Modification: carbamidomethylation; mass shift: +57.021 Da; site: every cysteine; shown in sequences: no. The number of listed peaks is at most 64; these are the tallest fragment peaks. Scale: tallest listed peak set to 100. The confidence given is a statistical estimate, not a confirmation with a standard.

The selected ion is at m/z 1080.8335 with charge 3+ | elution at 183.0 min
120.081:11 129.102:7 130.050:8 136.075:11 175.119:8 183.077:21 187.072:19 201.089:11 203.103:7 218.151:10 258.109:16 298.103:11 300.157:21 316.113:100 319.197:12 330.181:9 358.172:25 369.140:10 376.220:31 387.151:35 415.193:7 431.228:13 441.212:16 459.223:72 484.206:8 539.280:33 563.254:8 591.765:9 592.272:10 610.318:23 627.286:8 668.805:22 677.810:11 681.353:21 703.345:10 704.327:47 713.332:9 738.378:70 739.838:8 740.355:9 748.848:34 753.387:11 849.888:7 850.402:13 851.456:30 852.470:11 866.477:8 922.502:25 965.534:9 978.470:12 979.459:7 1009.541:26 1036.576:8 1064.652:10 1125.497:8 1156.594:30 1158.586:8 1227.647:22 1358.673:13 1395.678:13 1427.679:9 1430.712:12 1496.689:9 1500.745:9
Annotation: 218.15 [y2]; 319.20 [y3]; 376.22 [y4]; 539.28 [y5]; 610.32 [y6]; 681.35 [y7]; 738.38 [y8]; 851.46 [y9]; 922.50 [y10]; 1009.54 [y11]; 1156.59 [y12]; 1227.65 [y13]; 1358.67 [y14]; 1500.75 [y16]; 1427.68 [y29++]; 130.05 [b1]; 201.09 [b2]; 316.11 [b3]; 387.15 [b4]; 484.21 [b5]; 129.10 [y1-H2O]; 1395.68 [y29-CH4SO++]; 183.08 [b2-H2O]; 298.10 [b3-H2O]; 369.14 [b4-H2O]; 563.25 [b6-H2O]; 187.07 [int AD]; 258.11 [int ADA]; 459.22 [int PPYT]; 703.35 [int PPYTPF]; 120.08 [imm(F)]; 136.08 [imm(Y)]
Match: (ac)-SADAPPYTPFFGAM(ox)GATAAMAFSALGAAYGTAK (confident)
Mods: acetylation on the N-terminus and oxidation on M14; Molecular formula: C147H214N34O45S2; Monoisotopic mass: 3239.4944 Da; Precursor error: -4.8 ppm; Intensity explained: 65%; Bond coverage: 19 of 32; Source protein: V-type proton ATPase proteolipid subunit (DPMN_191608, A0A9D4BG02); Order not fixed by the main ion series: P6-T17, A32-K33

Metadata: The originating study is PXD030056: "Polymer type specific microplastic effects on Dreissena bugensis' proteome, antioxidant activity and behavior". The sample comes from Dreissena rostriformis bugensis. The proteins had been digested by trypsin. The instrument in this experiment was Q Exactive HF-X.